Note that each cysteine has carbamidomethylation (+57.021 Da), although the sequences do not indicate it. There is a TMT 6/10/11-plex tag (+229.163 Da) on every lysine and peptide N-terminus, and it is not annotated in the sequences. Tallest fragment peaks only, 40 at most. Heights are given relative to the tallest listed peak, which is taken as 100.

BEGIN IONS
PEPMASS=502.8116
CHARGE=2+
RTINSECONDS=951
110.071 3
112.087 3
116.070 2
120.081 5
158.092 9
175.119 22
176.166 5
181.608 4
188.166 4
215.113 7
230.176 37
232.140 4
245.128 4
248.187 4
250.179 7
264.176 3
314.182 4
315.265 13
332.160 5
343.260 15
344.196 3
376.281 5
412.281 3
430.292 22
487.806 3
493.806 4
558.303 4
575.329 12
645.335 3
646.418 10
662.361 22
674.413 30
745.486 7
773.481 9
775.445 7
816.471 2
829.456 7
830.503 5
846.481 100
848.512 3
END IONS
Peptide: ISPFVGR (probable)
Mods: only the fixed ones
Formula: C44[13C]4H78N11[15N]O11
Theoretical neutral mass: 1003.6018 Da
Error: +6.9 ppm
Matched intensity: 53%
Stretches of unproven order: P3-F4
Annotation: imm. R-NH3 112.087, imm. F 120.081, y1-NH3+ 158.092, y1+ 175.119, y2-NH3+ 215.113, y2+ 232.140, internal PF 245.128, y3-NH3+ 314.182, a1+ 315.265, internal SPF 332.160, b1+ 343.260, internal PFV 344.196, b2-H2O+ 412.281, b2+ 430.292, precursor-H2O++ 493.806, y5-NH3+ 558.303, y5+ 575.329, y6-NH3+ 645.335, a4+ 646.418, y6+ 662.361, b4+ 674.413, a5+ 745.486, b5+ 773.481, b6+ 830.503

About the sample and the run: The sample was prepared from Escherichia coli. Conditions of this sample: strain: DH5-alpha; material: cell lysate digest; medium: LB broth. Protein cleavage by trypsin. Recorded with HCD fragmentation (instrument: Orbitrap Fusion).